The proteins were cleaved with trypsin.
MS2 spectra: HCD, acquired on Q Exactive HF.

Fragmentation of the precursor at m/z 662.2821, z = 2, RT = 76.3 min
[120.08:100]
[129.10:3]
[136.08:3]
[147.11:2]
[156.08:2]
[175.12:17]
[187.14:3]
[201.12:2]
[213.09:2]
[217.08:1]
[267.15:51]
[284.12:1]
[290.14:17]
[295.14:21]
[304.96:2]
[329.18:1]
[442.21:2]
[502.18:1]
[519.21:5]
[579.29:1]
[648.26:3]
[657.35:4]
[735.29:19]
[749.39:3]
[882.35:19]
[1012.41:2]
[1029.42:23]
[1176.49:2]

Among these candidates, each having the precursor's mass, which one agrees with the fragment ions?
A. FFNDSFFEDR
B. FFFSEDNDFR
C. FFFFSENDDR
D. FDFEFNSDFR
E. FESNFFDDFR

C fits best.

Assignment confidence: very strong
Peak labels: {"120.08": "imm(F)", "267.15": "a2", "1029.42": "y8", "295.14": "b2", "735.29": "y6", "882.35": "y7", "175.12": "y1", "290.14": "y2", "519.21": "y4", "648.26": "y5", "1176.49": "y9", "442.21": "b3", "502.18": "y4-NH3", "217.08": "internal SE"}